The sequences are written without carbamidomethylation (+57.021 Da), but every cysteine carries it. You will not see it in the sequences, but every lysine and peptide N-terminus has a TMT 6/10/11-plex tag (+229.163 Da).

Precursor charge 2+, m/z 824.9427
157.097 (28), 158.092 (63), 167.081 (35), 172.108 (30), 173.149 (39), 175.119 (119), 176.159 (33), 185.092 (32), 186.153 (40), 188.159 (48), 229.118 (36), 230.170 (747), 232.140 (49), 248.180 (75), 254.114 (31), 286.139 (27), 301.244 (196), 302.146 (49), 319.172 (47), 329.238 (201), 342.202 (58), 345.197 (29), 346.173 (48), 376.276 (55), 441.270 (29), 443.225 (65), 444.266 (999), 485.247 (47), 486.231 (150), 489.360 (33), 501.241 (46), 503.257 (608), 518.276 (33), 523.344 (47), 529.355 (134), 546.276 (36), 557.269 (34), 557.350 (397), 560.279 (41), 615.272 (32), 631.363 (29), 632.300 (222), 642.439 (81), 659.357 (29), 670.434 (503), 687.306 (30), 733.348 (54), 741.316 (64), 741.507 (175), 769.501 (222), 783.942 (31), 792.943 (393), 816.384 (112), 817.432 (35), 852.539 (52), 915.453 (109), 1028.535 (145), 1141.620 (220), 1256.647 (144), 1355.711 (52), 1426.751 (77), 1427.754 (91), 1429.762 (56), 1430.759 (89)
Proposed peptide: VDILVM[+15.9949]TEPSSGR
Confidence: 0.99
Modified residues: oxidation on M6; Formula: C67[13C]4H122N17[15N]O24S; Monoisotopic mass: 1647.8705 Da; Error: +0.2 ppm; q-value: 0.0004; From protein: Membrane-associated phosphatidylinositol transfer protein 3 (Pitpnm3, M0RDK4); Position in protein: 670-682; Precursor neutral mass: 1647.871 Da
Fragment annotation:
- PS-CO internal, 157.097
- y1-NH3+, 158.092
- PS-H2O internal, 167.081
- y1+, 175.119
- PS internal, 185.092
- DI internal, 229.118
- intact tag, 230.170
- y2+, 232.140
- a1+, 301.244
- y3-NH3+, 302.146
- y3+, 319.172
- b1+, 329.238
- DIL internal, 342.202
- DILV internal, 441.270
- b2+, 444.266
- y5-H2O+, 485.247
- y5-NH3+, 486.231
- y5+, 503.257
- a3+, 529.355
- b3+, 557.350
- y6-NH3+, 615.272
- y6+, 632.300
- a4+, 642.439
- b4+, 670.434
- y7+, 733.348
- a5+, 741.507
- b5+, 769.501
- parent-CH4SO++, 792.943
- y8-CH4SO+, 816.384
- b6-CH4SO+, 852.539
- y9-CH4SO+, 915.453
- y10-CH4SO+, 1028.535
- y11-CH4SO+, 1141.620
- y12-CH4SO+, 1256.647

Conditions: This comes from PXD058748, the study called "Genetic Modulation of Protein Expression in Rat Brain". organism=Rattus norvegicus. Sample conditions: material: whole brain. Proteolysis: trypsin. The peptide ions were fragmented by HCD; the mass spectrometer was Orbitrap Fusion.